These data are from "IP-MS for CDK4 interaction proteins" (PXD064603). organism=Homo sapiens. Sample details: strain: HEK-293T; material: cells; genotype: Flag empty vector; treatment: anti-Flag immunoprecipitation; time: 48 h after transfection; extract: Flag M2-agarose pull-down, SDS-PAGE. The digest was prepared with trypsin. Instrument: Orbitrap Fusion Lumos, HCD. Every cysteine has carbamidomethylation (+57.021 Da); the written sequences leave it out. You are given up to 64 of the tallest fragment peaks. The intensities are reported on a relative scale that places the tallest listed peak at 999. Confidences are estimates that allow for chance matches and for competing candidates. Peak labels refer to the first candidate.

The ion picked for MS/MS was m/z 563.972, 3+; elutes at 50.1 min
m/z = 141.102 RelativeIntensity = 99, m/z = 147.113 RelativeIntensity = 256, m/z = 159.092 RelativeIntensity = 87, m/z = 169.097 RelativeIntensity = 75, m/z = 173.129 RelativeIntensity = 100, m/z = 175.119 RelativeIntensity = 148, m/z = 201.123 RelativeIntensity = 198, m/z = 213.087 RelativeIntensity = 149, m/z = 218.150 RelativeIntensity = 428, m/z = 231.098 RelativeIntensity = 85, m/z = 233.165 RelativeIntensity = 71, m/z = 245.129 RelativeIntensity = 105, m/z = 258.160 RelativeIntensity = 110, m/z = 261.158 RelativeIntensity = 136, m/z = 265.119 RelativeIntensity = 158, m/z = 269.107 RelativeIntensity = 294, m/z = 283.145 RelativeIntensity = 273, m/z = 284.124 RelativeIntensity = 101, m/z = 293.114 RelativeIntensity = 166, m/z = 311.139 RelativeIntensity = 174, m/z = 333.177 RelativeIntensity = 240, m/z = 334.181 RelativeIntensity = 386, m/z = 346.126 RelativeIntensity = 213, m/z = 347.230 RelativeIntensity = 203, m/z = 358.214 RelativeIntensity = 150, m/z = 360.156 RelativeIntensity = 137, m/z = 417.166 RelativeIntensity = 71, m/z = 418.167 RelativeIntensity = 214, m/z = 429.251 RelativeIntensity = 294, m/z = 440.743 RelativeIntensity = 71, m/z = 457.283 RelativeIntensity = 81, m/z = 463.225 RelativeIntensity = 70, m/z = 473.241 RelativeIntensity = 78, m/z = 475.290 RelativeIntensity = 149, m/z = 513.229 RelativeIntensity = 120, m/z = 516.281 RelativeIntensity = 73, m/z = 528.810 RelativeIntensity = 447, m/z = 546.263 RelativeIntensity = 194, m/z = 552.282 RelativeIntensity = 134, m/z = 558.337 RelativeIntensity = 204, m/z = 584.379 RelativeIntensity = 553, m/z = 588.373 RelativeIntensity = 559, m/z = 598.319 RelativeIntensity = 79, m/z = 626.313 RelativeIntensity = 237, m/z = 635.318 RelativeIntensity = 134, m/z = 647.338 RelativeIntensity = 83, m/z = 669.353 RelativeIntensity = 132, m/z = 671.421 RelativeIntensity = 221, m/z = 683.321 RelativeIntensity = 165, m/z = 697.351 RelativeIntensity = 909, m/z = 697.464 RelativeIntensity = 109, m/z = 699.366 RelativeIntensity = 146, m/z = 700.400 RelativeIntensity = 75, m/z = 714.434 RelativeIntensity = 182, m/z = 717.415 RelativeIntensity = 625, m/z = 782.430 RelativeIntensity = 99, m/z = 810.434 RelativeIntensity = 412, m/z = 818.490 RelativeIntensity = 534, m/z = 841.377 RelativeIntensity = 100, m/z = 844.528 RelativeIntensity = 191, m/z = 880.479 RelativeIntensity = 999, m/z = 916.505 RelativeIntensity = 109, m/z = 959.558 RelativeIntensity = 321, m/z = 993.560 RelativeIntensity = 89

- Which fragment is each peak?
  147.11 is y1 +K, 347.23 is y3 +SL, 475.29 is y4 +Q, 588.37 is y5 +L, 717.42 is y6 +E, 880.48 is y7 +Y, 440.74 is y7++, 993.56 is y8 +I, 269.11 is b2 +MH, 513.23 is b4 +PF, 626.31 is b5 +L, 697.35 is b6 +A, 810.43 is b7 +I, 457.28 is y4-H2O, 598.32 is a5, 669.35 is a6, 358.21 is int PFL, 429.25 is int PFLA

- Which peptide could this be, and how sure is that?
  - MHPFLAIYELQSLK, probability 0.99

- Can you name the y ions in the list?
  y1, y3, y4, y5, y6, y7 and y8.

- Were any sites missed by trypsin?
  Missed cleavages: none.

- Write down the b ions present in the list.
  b2, b4, b5, b6 and b7.